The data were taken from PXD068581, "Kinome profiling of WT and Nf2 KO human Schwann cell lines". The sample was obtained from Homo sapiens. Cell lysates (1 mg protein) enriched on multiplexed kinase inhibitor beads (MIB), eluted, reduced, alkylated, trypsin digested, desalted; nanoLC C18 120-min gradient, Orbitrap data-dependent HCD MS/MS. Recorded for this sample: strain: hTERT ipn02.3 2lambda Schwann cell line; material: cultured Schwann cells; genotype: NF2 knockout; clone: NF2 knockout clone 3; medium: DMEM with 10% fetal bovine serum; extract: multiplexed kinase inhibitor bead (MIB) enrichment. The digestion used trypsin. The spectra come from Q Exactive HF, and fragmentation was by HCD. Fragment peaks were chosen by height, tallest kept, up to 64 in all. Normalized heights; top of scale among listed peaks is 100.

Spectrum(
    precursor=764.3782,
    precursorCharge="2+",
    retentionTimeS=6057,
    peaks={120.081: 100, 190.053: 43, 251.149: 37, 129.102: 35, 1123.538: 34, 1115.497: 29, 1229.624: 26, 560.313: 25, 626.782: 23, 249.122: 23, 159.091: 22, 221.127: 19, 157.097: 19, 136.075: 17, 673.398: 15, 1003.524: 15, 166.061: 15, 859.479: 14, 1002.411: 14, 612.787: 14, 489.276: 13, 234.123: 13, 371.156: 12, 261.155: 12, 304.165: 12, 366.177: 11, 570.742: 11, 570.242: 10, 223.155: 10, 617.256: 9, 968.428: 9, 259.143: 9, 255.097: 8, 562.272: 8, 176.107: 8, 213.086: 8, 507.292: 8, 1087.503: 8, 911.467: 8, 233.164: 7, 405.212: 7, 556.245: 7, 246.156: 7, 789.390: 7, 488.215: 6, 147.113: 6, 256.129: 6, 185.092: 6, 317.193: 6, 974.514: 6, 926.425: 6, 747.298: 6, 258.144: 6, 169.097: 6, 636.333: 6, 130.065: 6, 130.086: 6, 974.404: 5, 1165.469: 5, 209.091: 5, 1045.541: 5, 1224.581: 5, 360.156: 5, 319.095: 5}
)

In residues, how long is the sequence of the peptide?
Residues: 13.

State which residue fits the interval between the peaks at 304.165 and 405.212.
For a gap of 101.047, the match is threonine (T), with residue mass 101.048.

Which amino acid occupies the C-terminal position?
Lysine (K)

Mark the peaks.
y1 +K	147.11
y2 +N	261.16
y4 +FV	507.29
y5 +E	636.33
y7 +FQ	911.47
y9 +PD	1123.54
y9++	562.27
y10 +T	1224.58
b2 +GV	157.10
b3 +F	304.17
b4 +T	405.21
y1-NH3	130.09
a2	129.10
PDF internal	360.16
PDFQ internal	488.22
PDFQE internal	617.26
immonium F	120.08

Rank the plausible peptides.
GVFTPDFQEFVNK
Reliability: confident

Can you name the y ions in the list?
y1, y2, y4, y5, y7, y9 and y10.

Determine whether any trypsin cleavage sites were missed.
It has none.

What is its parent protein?
Dual specificity mitogen-activated protein kinase kinase 2 (MAP2K2, P36507), residues 336 to 348.

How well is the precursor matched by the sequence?
The expected m/z is 764.3775, making the error +0.9 ppm.